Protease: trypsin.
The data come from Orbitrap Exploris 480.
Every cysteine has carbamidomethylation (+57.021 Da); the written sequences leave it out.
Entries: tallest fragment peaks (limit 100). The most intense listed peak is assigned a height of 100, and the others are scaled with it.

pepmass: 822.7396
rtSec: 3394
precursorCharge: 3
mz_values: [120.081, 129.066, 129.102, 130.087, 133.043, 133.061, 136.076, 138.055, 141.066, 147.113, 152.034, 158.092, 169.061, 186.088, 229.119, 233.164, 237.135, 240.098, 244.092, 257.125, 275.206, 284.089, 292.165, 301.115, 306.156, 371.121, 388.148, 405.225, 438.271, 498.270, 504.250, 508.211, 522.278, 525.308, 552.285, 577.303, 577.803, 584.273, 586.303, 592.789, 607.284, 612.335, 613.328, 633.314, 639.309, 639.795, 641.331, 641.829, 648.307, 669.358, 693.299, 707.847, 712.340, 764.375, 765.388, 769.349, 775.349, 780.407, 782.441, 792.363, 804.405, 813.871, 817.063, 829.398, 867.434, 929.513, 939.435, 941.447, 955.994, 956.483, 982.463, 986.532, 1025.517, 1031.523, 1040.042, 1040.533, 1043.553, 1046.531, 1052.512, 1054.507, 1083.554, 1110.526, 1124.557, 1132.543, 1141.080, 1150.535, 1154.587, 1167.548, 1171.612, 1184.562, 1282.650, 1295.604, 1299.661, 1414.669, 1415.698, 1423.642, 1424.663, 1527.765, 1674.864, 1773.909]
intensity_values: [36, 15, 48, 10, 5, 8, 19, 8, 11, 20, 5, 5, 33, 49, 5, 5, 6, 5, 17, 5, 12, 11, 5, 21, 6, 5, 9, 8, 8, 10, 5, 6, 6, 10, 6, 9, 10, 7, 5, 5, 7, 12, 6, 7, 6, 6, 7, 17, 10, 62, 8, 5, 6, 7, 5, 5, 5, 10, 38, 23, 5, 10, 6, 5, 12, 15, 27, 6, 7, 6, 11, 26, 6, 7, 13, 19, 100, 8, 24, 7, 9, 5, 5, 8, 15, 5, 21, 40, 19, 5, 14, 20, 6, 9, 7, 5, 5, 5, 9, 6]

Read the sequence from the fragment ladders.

The 3+ precursor at m/z 822.7396 corresponds to a neutral mass of 2465.197 Da.

The y ions, taken from the C-terminus, build up from water plus a proton (19.018):
y1 147.113: +128.095 = K
y2 275.206: +128.093 = K
y3 438.271: +163.065 = Y
y4 525.308: +87.037 = S
y5 612.335: +87.027 = S
y6 669.358: +57.023 = G
y7 782.441: +113.083 = L/I
y8 929.513: +147.072 = F
y9 986.532: +57.019 = G
y10 1043.553: +57.021 = G
y11 1171.612: +128.059 = Q
y12 1299.661: +128.049 = Q
y13 1414.669: +115.008 = D
y14 1527.765: +113.096 = L/I
y16 1773.909: +246.144 = maybe F + V; order not shown
Between the last y ion and the whole peptide (MH+): 692.30 = residues not identified by this step

From the N-terminus, the b series, with one proton (1.007) as its origin:
b2 186.088: +185.081 = maybe A + N, or G + Q; order not shown
b3 301.115: +115.027 = D
b4 388.148: +87.033 = S
b(n) 693.299: +305.151 = residues not identified by this step
b(n) 792.363: +99.064 = V
b(n) 939.435: +147.072 = F
b(n) 1052.512: +113.077 = L/I
b(n) 1167.548: +115.036 = D
b(n) 1295.604: +128.056 = Q

These steps get as far as <gap 185.081>DS<gap 305.151>VFLDQQGGFLGSSYKK, leaving the gaps open. L stands for leucine or isoleucine, which have the same mass.

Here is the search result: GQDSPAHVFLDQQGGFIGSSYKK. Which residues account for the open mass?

185.081 Da is GQ, whose residues add up to 185.080.
305.151 Da is PAH, whose residues add up to 305.149.
Its calculated mass is 2465.198 Da, and the precursor gives 2465.197.

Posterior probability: 0.99
Fragment assignments: {"120.081": "F immonium", "129.102": "y1-H2O", "130.087": "y1-NH3", "136.076": "Y immonium", "147.113": "y1", "158.092": "a2", "169.061": "b2-NH3", "186.088": "b2", "229.119": "internal LD", "237.135": "internal HV", "244.092": "internal QD", "257.125": "internal QQ", "275.206": "y2", "284.089": "b3-NH3", "292.165": "internal YK", "301.115": "b3", "306.156": "internal PAH", "371.121": "b4-NH3", "388.148": "b4", "405.225": "internal PAHV", "438.271": "y3", "504.250": "internal FLDQ", "522.278": "y10^2", "525.308": "y4", "577.303": "y11-H2O^2", "577.803": "y11-NH3^2", "584.273": "b11^2", "586.303": "y11^2", "612.335": "y5", "639.309": "b12-H2O^2", "639.795": "b12-NH3^2", "641.331": "y12-H2O^2", "641.829": "y12-NH3^2", "648.307": "b12^2", "669.358": "y6", "693.299": "b7", "707.847": "y13^2", "712.340": "b13^2", "764.375": "a8", "769.349": "b15^2", "775.349": "b8-NH3", "782.441": "y7", "792.363": "b8", "817.063": "precursor-NH3^3", "929.513": "y8", "939.435": "b9", "955.994": "y17^2", "986.532": "y9", "1031.523": "y19-NH3^2", "1040.042": "y19^2", "1043.553": "y10", "1052.512": "b10", "1083.554": "y20^2", "1132.543": "y21-NH3^2", "1141.080": "y21^2", "1150.535": "b11-NH3", "1154.587": "y11-NH3", "1167.548": "b11", "1171.612": "y11", "1282.650": "y12-NH3", "1295.604": "b12", "1299.661": "y12", "1414.669": "y13", "1423.642": "b13", "1527.765": "y14", "1674.864": "y15", "1773.909": "y16"}